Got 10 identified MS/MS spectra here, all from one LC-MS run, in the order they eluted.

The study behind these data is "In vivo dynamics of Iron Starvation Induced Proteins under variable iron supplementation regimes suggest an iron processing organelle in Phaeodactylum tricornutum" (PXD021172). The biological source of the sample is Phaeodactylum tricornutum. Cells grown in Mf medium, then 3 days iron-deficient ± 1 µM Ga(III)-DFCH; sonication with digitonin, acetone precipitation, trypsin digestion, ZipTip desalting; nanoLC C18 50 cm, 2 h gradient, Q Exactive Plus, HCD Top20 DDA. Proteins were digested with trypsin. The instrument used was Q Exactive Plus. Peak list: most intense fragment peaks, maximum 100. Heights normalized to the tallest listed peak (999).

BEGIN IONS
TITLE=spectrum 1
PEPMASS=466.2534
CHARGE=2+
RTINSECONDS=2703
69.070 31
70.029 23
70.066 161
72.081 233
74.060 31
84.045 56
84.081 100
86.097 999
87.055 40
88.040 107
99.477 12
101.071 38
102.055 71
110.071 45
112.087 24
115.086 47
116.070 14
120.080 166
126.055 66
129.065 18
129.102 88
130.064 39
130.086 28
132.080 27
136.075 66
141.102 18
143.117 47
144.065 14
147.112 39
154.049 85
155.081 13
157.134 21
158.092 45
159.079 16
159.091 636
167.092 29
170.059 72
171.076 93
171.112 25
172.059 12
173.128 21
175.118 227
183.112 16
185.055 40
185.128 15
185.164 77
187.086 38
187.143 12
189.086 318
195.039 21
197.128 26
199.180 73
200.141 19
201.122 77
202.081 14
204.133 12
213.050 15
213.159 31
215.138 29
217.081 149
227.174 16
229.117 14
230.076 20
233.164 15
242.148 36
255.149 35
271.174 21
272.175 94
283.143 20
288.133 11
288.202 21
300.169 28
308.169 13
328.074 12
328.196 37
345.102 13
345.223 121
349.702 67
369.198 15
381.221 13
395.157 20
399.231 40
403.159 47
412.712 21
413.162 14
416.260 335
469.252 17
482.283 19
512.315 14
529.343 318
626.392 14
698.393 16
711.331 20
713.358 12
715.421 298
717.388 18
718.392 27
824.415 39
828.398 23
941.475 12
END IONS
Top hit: SEWLAGIR
Estimated confidence: firm
Observed mass: 930.492 Da
Fragment annotation:
84.045  imm E-H2O
86.097  imm L/I
101.071  AG-CO internal
102.055  imm E
112.087  imm R-NH3
129.065  AG internal
143.117  GI-CO internal
157.134  LA-CO internal
158.092  y1-NH3
159.091  imm W
171.112  GI internal
175.118  y1
185.128  LA internal
189.086  a2
217.081  b2
242.148  LAG internal
271.174  y2-NH3
272.175  WL-CO internal
288.202  y2
300.169  WL internal
328.196  y3-NH3
345.223  y3
349.702  y6-NH3^2+
399.231  y4-NH3
403.159  b3
416.260  y4
512.315  y5-NH3
529.343  y5
698.393  y6-NH3
715.421  y6

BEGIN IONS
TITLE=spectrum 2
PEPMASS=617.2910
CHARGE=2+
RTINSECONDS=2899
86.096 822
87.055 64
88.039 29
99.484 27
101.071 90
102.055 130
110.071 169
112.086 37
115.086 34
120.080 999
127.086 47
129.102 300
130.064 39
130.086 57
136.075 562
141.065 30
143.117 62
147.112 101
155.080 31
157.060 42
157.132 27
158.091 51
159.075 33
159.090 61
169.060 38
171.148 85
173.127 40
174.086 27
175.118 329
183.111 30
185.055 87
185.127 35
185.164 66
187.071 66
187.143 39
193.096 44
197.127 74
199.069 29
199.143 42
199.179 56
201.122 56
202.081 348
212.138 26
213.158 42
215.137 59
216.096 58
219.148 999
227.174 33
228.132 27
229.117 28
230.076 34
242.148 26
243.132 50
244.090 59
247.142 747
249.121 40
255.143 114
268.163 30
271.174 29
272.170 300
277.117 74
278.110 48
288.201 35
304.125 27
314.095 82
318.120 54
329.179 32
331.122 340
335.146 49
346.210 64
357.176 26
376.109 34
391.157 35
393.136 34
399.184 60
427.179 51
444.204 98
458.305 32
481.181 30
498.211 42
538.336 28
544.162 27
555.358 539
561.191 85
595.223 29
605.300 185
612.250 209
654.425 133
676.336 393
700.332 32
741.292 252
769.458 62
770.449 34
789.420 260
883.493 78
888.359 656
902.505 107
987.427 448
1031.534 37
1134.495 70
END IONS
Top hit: VFVFENYC[+57.0215]R
Estimated confidence: firm
Observed mass: 1232.567 Da
Fragment annotation:
87.055  imm N
102.055  imm E
112.086  imm R-NH3
120.080  imm F
136.075  imm Y
158.091  y1-NH3
175.118  y1
216.096  EN-CO internal
219.148  a2
244.090  EN internal
247.142  b2
249.121  FE-CO internal
277.117  FE internal
278.110  NY internal
318.120  y2-NH3
335.146  y2
346.210  b3
391.157  FEN internal
481.181  y3-NH3
498.211  y3
595.223  y4-NH3
612.250  y4
741.292  y5
888.359  y6
987.427  y7
1134.495  y8
Further peaks fit a co-eluting peptide: EGYNDVPGLLR (2+), giving b2 187.071, y2 288.201, y4 458.305, y5 555.358, y6 654.425, y8 883.493

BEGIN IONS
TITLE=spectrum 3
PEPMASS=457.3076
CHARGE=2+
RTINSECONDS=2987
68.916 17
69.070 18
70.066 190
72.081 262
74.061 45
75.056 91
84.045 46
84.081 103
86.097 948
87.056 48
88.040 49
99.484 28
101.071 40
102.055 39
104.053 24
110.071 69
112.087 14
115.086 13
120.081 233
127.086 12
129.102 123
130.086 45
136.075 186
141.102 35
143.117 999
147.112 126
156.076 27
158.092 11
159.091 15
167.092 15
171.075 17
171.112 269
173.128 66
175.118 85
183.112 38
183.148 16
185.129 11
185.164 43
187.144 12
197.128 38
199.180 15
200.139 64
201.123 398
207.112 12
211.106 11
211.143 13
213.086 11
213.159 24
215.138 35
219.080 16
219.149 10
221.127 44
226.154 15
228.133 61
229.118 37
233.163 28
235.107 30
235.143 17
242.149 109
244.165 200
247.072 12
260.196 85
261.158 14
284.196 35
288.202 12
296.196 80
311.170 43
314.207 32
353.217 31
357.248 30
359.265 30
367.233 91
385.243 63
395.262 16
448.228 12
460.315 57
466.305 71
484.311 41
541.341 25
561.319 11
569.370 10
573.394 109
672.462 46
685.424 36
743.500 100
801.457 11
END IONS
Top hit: GIAVLTVIK
Estimated confidence: firm
Observed mass: 912.601 Da
Fragment annotation:
72.081  imm V
74.061  imm T
84.081  imm K-NH3
86.097  imm L/I
129.102  y1-H2O
130.086  y1-NH3
143.117  a2
147.112  y1
171.112  b2
173.128  TV-CO internal
183.112  TV-H2O internal
185.129  IA internal
185.164  VL-CO internal
187.144  LT-CO internal
197.128  LT-H2O internal
201.123  TV internal
213.159  VL internal
215.138  LT internal
242.149  b3
260.196  y2
284.196  IAV internal
296.196  VLT-H2O internal
314.207  VLT internal
359.265  y3
385.243  AVLT internal
460.315  y4
573.394  y5
672.462  y6
743.500  y7

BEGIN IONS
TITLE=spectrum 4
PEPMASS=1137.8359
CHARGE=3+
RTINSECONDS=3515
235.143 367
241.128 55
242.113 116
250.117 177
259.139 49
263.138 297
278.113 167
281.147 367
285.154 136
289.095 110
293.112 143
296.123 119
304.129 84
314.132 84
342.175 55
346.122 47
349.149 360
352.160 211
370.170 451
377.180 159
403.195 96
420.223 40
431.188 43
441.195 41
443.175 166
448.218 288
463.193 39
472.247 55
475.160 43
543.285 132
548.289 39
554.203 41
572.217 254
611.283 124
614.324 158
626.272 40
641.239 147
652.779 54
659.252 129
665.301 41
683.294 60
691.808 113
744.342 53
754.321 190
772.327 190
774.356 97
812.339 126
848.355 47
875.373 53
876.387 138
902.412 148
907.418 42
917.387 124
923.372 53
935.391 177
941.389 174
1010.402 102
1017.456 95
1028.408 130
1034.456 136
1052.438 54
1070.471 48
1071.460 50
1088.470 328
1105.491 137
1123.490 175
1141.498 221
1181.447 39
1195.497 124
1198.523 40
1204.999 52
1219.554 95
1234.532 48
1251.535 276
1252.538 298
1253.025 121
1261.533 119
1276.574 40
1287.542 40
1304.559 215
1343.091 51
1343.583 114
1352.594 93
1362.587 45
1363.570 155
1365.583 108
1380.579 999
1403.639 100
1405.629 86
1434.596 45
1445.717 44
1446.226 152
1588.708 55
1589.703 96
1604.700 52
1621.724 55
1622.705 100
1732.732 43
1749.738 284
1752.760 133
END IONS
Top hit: AKANSAAC[+57.0215]QGEYEPGSQPSEEESLYVANYVY
Estimated confidence: good
Observed mass: 3410.486 Da
Fragment annotation:
242.113  PGS internal
263.138  b6-H2O^2+
281.147  y2
285.154  VAN internal
296.123  PSE-H2O internal
314.132  PSE internal
346.122  SEE internal
349.149  ANY internal
370.170  PGSQ internal
377.180  NYV internal
443.175  PSEE internal
448.218  YVAN internal
472.247  b5
475.160  C[+57.0215]QGE internal
543.285  b6
572.217  PSEEE internal
614.324  b7
626.272  b12^2+
659.252  PSEEES internal
774.356  b8
875.373  b17^2+
902.412  b9
1070.471  b11-H2O
1071.460  b11-NH3
1088.470  b11
1195.497  b23-H2O^2+
1251.535  b12
1252.538  b24-NH3^2+
1380.579  b13
1732.732  b17-NH3
1749.738  b17

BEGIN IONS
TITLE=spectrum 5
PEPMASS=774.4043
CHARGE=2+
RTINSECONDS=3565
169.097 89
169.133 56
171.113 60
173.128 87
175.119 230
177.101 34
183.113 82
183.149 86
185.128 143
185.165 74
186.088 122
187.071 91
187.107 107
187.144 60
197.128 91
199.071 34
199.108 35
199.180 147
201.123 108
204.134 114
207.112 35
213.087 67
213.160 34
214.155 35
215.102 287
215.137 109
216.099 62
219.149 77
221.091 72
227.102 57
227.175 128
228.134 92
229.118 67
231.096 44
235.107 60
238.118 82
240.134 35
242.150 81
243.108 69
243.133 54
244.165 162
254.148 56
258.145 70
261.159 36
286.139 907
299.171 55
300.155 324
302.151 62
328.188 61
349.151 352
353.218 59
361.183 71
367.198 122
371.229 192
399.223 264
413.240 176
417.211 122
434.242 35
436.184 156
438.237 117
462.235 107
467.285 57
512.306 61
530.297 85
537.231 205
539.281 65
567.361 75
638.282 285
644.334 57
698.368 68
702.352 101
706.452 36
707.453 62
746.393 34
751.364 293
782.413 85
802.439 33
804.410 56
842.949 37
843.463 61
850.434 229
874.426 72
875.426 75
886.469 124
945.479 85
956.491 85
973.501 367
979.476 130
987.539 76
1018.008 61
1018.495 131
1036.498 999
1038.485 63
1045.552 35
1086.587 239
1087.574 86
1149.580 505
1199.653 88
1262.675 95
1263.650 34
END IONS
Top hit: VDALLGEVLTTC[+57.0215]EK
Estimated confidence: firm
Observed mass: 1546.794 Da
Fragment annotation:
171.113  LG internal
185.128  AL internal
185.165  VL-CO internal
187.071  DA internal
187.107  a2
187.144  LT-CO internal
197.128  LT-H2O internal
199.180  LL-CO internal
201.123  EV-CO internal
213.160  VL internal
215.102  b2
215.137  LT internal
227.175  LL internal
229.118  EV internal
258.145  a3
286.139  b3
300.155  DAL internal
371.229  a4
399.223  b4
413.240  DALL internal
417.211  y7-NH3^2+
436.184  y3
512.306  b5
537.231  y4
638.282  y5
698.368  b7
751.364  y6
850.434  y7
979.476  y8
1018.495  y9-H2O
1036.498  y9
1149.580  y10
1262.675  y11

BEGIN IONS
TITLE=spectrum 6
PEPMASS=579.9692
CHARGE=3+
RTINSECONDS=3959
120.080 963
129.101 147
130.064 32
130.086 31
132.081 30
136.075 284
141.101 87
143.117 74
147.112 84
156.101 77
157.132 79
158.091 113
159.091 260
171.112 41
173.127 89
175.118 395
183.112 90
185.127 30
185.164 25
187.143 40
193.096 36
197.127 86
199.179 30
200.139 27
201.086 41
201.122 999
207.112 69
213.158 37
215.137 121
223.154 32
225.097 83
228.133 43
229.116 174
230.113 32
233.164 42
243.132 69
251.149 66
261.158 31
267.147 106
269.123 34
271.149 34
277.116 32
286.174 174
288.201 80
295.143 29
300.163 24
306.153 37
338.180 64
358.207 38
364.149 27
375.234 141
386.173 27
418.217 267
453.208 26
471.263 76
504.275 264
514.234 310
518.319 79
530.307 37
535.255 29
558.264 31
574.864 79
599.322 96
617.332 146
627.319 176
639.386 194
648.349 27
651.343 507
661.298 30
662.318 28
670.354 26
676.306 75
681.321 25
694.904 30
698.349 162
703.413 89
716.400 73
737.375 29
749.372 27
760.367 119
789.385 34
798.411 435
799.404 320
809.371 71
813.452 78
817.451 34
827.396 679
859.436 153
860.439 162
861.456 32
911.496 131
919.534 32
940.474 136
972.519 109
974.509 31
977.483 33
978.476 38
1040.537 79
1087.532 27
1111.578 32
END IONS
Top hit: NRDQIAEIFFESIR
Estimated confidence: firm
Observed mass: 1736.886 Da
Fragment annotation:
120.080  imm F
157.132  IA-CO internal
158.091  y1-NH3
173.127  SI-CO internal
175.118  y1
183.112  SI-H2O internal
185.127  IA internal
201.086  AE internal
201.122  SI internal
215.137  EI-CO internal
233.164  IF-CO internal
243.132  EI internal
261.158  IF internal
267.147  FF-CO internal
271.149  b2
277.116  FE internal
288.201  y2
295.143  FF internal
358.207  y3-NH3
364.149  FES internal
375.234  y3
386.173  b3
504.275  y4
514.234  b4
599.322  a5
627.319  b5
651.343  y5
681.321  b6-NH3
698.349  b6
798.411  y6
799.404  a7
827.396  b7
911.496  y7
940.474  b8
1040.537  y8
1111.578  y9
Further peaks fit a co-eluting peptide: DLDLSHIQDPAHLVVQDWGR (4+), giving b2 229.116, y3 418.217, y5 661.298, y6 760.367, y7 859.436, y8 972.519

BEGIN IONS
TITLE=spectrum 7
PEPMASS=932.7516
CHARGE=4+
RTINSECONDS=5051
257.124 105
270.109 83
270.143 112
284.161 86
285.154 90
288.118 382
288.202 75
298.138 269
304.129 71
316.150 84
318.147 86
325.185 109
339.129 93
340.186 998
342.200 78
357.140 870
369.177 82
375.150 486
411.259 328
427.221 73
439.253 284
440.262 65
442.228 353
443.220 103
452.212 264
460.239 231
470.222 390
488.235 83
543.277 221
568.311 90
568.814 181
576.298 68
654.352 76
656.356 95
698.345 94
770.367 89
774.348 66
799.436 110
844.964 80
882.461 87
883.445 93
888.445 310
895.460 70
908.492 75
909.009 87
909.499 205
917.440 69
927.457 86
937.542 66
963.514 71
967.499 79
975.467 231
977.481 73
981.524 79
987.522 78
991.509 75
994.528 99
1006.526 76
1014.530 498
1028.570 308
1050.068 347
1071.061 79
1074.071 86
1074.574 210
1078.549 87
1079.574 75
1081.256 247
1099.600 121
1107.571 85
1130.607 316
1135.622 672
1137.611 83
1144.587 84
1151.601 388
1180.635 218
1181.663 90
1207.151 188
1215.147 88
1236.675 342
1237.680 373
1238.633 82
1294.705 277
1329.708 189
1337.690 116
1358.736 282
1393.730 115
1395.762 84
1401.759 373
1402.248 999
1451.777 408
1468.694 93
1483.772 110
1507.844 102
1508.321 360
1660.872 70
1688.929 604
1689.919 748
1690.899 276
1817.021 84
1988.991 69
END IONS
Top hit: TADSIPELVSGADLVIC[+57.0215]AVKPQNLTPAFFQELRK
Estimated confidence: good
Observed mass: 3726.977 Da
Fragment annotation:
270.109  b3-H2O
270.143  TPA internal
288.118  b3
298.138  DSI-H2O internal
316.150  DSI internal
340.186  IPE internal
342.200  ELV internal
357.140  b4-H2O
375.150  b4
427.221  SIPE internal
439.253  PELV internal
460.239  a5
470.222  b5-H2O
488.235  b5
568.311  y9^2+
844.964  y14^2+
909.009  y15^2+
1074.071  y18^2+
1074.574  y18^2+ isotope
1130.607  y19^2+
1135.622  y9
1236.675  y10
1237.680  y10 isotope
1329.708  y23^2+
1401.759  y25^2+
1507.844  y27^2+
1688.929  y14
1689.919  y14 isotope
1817.021  y15

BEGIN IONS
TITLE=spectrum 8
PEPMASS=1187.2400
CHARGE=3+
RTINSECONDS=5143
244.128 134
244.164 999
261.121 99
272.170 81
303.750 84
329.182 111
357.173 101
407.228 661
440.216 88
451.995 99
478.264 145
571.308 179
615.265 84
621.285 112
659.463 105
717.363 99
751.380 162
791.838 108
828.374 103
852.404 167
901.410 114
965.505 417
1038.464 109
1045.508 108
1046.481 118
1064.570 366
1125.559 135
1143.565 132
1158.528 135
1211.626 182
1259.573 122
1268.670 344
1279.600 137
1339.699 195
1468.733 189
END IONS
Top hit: VTAGEIDQSEQTFLDDDQVEAGFVLTC[+57.0215]IAYPK
Estimated confidence: good
Observed mass: 3558.698 Da
Fragment annotation:
244.164  y2
261.121  YP internal
329.182  b4
357.173  IDQ internal
407.228  y3
440.216  b5-H2O
478.264  y4
571.308  b6
751.380  y6
901.410  b9
965.505  y8
1064.570  y9
1158.528  b11
1211.626  y10
1259.573  b12
1268.670  y11
1339.699  y12
1468.733  y13

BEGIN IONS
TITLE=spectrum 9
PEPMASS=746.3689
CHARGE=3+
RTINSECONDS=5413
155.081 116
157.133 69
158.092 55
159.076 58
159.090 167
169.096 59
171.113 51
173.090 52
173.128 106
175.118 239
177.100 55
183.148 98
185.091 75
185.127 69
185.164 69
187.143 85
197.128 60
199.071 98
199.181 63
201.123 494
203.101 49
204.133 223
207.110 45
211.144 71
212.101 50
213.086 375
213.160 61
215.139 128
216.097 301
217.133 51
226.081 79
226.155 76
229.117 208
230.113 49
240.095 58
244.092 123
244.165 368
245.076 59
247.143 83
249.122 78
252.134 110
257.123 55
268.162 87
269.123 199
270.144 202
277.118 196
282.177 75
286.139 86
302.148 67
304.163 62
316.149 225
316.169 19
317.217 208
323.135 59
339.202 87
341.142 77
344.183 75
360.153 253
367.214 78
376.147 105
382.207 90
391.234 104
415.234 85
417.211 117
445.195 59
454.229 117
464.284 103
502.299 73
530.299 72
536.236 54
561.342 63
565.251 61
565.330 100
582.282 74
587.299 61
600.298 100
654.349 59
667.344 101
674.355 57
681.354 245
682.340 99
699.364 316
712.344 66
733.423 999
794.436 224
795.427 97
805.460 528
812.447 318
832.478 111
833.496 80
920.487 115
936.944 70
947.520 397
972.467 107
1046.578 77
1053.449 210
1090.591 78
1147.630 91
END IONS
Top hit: NEPDYFPGNLGIDPFGLFPK
Estimated confidence: good
Observed mass: 2236.085 Da
Fragment annotation:
216.097  a2
226.081  b2-H2O
226.155  y2-H2O
244.092  b2
244.165  y2
323.135  b3-H2O
341.142  b3
391.234  y3
561.342  y5
805.460  y7
920.487  y8
1090.591  y10
Further peaks fit a co-eluting peptide: QQTLEVLFETVDVPATFLGK (3+), giving y2 204.133, b2 257.123, y3 317.217, y4 464.284, y5 565.330, b5 600.298, b6 699.364, y7 733.423, b7 812.447, y9 947.520, y11 1147.630

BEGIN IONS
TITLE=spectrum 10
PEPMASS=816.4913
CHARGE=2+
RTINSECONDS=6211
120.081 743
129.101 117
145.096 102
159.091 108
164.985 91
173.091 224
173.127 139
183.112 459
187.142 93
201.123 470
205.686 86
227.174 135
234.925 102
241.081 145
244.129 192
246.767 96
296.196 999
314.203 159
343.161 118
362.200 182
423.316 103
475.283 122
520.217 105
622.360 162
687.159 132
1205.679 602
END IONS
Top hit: VTLLGSVINLFLSAGK
Estimated confidence: good
Observed mass: 1630.968 Da
Fragment annotation:
120.081  imm F
129.101  y1-H2O
173.127  a2
183.112  b2-H2O
201.123  b2
227.174  LL internal
244.129  GSV internal
296.196  b3-H2O
314.203  b3
362.200  y4
475.283  y5
622.360  y6
1205.679  y12